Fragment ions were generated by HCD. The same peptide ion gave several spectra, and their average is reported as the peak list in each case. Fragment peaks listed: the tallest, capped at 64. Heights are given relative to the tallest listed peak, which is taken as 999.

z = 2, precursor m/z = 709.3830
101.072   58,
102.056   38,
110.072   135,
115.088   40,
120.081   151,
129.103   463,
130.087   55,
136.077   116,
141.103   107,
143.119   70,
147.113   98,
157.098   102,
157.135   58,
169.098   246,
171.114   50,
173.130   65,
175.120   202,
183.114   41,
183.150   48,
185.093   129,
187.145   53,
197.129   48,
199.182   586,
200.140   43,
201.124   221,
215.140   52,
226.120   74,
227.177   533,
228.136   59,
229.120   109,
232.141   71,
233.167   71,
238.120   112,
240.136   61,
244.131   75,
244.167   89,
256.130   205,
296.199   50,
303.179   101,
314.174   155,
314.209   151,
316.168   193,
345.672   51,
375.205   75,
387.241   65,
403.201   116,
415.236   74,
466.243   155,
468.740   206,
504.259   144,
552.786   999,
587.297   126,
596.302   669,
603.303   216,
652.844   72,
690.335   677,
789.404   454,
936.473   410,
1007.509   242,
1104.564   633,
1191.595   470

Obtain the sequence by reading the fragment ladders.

The uncharged mass of the precursor at m/z 709.3830 (2+) is 1416.751 Da.

For the y series, read from the C-terminus and start from water plus a proton (19.018):
y1 175.120: +156.102 = R
y2 232.141: +57.021 = G
y3 303.179: +71.038 = A
y4 466.243: +163.064 = Y
y5 603.303: +137.060 = H
y6 690.335: +87.032 = S
y7 789.404: +99.069 = V
y8 936.473: +147.069 = F
y9 1007.509: +71.036 = A
y10 1104.564: +97.055 = P
y11 1191.595: +87.031 = S
Step from the last y ion to MH+: 226.16 = possibly L/I + L/I

Here is the b series, read from the N-terminus and starting from a proton (1.007):
b2 227.177: +226.170 = possibly L/I + L/I
b3 314.209: +87.032 = S

So far the sequence reads <226.170>SPAFVSHYAGR, with masses in place of the unread parts.

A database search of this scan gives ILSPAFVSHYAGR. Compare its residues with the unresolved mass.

226.170 = IL (calculated 226.168)
Its calculated mass is 1416.751 Da, and the precursor gives 1416.751.

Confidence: 99%
Peak identities:
| m/z | ion |
|---|---|
| 552.786 | y10 2+ |
| 690.335 | y6 |
| 596.302 | y11 2+ |
| 1104.564 | y10 |
| 199.182 | a2 |
| 227.177 | b2 |
| 1191.595 | y11 |
| 789.404 | y7 |
| 936.473 | y8 |
| 169.098 | int. PA |
| 1007.509 | y9 |
| 201.124 | int. LS |
| 603.303 | y5 |
| 468.740 | y8 2+ |
| 256.130 | int. SPA |
| 175.120 | y1 |
| 316.168 | int. PAF |
| 466.243 | y4 |
| 120.081 | F immonium |
| 314.209 | b3 |
| 504.259 | y9 2+ |
| 110.072 | H immonium |
| 185.093 | int. SP |
| 587.297 | y11-H2O 2+ |
| 136.077 | Y immonium |
| 403.201 | int. SPAF |
| 238.120 | int. SPA-H2O |
| 141.103 | int. PA-CO |
| 157.098 | int. SP-CO |
| 303.179 | y3 |
| 415.236 | int. PAFV |
| 652.844 | y12 2+ |
| 232.141 | y2 |
| 173.130 | int. LS-CO |
| 345.672 | y6 2+ |
| 296.199 | b3-H2O |
| 183.114 | int. LS-H2O |